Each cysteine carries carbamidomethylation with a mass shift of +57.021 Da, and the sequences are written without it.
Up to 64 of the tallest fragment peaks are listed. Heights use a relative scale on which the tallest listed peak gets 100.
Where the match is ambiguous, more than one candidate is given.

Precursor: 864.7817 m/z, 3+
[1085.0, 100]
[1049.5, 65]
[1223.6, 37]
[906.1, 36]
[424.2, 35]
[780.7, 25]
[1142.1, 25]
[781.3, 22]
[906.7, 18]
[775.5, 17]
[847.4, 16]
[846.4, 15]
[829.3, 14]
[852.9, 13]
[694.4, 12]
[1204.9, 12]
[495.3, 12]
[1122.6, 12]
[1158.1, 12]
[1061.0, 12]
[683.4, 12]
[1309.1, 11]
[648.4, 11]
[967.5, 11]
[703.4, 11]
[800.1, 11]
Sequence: AYPLADSQLAQAIQELVSQAANYK
Match probability: 90%
Formula: C115H182N30O38
Calculated mass: 2591.3231 Da
Precursor error: +0.1 ppm
Backbone bonds with an ion: 8 of 23
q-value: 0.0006
Source protein: H/ACA ribonucleoprotein complex subunit 2 (Os10g0124000, A0A0N7KRD4)
Residues: 8-31
Neutral mass: 2591.323 Da
Residues whose order the peaks leave open: A1-Q8, L9-Q14, E15-V17, Q19-A20
Fragment annotation: [(424.2, "y3"), (495.3, "y4"), (694.4, "y6"), (781.3, "y7"), (846.4, "b8"), (906.7, "b17++"), (1049.5, "b20++"), (1085.0, "b21++"), (1122.6, "y10"), (1142.1, "b22++"), (1223.6, "b23++")]

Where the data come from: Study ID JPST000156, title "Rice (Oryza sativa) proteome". The sample derives from Oryza sativa. Shotgun proteogenomics of undifferentiated cultured rice cells to build a proteome database that maps peptides to the rice genome and finds novel gene features. Tryptic digests were analysed unfractionated or after strong cation exchange or isoelectric focusing fractionation. Recorded for this sample: material: undifferentiated cultured cells; extract: tryptic digest. Digested with trypsin. Tandem mass spectra were obtained on LTQ Orbitrap. Expect fragment mass errors of up to 0.5 m/z.